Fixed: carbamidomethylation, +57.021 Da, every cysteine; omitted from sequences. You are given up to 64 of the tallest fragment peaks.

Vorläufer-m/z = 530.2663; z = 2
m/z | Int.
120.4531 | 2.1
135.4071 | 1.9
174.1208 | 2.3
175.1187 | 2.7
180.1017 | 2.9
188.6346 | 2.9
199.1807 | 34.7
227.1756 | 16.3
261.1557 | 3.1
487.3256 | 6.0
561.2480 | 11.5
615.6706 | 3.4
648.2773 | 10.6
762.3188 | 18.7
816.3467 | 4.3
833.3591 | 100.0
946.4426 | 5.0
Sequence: IIANSPECR
ID confidence: high, 99%
Other possibilities: none
Modified residues: only the fixed ones
Monoisotopic mass: 1058.5179 Da
Matched intensity: 87%
Bond coverage: 6 of 8
Residues whose order the peaks leave open: P6-C8
Labelled peaks:
  833.3591 y7
  199.1807 a2
  762.3188 y6
  227.1756 b2
  561.2480 y4
  648.2773 y5
  946.4426 y8
  175.1187 y1

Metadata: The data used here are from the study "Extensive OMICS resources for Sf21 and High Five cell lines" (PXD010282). The study's record names Spodoptera frugiperda and Trichoplusia ni. Proteins were cut into peptides with trypsin. Fragment m/z values are singly charged equivalents where a charge could be assigned, and as recorded otherwise.